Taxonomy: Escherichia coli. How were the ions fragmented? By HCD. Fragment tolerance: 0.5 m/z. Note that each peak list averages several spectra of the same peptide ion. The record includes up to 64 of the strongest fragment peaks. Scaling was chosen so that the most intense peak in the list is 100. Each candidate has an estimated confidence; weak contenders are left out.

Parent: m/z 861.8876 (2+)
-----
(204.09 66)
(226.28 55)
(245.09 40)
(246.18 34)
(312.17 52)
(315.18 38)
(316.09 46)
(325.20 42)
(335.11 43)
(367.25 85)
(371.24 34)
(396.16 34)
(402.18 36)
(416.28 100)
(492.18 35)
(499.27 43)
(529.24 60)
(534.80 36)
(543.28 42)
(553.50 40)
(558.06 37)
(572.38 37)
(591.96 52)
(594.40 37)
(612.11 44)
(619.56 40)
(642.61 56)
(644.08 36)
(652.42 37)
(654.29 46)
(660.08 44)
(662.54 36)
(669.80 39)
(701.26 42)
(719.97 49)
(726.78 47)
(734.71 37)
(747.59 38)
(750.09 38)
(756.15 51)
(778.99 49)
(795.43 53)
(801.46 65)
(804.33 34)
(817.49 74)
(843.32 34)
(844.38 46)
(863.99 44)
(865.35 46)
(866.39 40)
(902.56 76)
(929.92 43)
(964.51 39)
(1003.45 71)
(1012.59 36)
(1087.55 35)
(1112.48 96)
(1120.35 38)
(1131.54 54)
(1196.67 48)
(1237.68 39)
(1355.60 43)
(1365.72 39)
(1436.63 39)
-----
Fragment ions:
ion	m/z
y2+	204.09
b2+	245.09
y3+	367.25
y5+	654.29
y6+	801.46
y7+	902.56
y8+	1003.45
y9+	1131.54
y11+	1365.72
Candidate sequences:
1. EDLSM[Oxidation]QTTFTWYGK 99%
PTMs: oxidation on M5
Cleavages seen: 9 of 13
From protein: Ferrienterobactin receptor (fepA, P05825)
Species: Escherichia coli
Order taken from the database: E1-D2, S4-M5, T10-W11, G13-K14